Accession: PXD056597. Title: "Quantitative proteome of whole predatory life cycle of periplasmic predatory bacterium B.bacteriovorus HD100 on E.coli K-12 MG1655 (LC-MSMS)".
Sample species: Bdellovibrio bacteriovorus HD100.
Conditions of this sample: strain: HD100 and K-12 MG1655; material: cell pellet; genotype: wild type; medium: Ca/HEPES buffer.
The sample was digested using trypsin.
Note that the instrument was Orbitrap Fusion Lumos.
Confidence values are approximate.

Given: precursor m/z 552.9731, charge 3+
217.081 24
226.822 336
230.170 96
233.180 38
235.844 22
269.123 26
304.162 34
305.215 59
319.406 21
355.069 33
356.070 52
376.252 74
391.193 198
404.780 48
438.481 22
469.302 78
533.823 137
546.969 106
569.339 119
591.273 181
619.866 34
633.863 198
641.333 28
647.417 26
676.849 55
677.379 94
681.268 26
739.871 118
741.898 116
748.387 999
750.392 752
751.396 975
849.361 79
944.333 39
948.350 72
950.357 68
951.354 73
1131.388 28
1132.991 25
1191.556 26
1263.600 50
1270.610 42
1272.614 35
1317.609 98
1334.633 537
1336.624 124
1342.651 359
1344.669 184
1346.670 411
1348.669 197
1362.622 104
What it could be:
1. [TMTpro]-AK[TMTpro]EEAESER	99%
Monoisotopic mass: 1655.8976 Da | Precursor mass error: -0.1 ppm | Intensity explained: 20% | Backbone bonds with an ion: 8 of 8 | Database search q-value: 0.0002 | Source protein: Uncharacterized protein (Bd2697, Q6MJS2) | Taxon: Bdellovibrio bacteriovorus | Neutral mass: 1655.897 Da | Residues whose order the peaks leave open: none
Peak identities:
304.162 y(2)
391.193 y(3)
591.273 y(5)
849.361 y(7)
641.333 y(8)(2+)
376.252 b(1)
404.780 b(2)(2+)
469.302 b(3)(2+)
533.823 b(4)(2+)
569.339 b(5)(2+)
633.863 b(6)(2+)
677.379 b(7)(2+)
741.898 b(8)(2+)
546.969 precursor-H2O(3+)
305.215 cleaved tag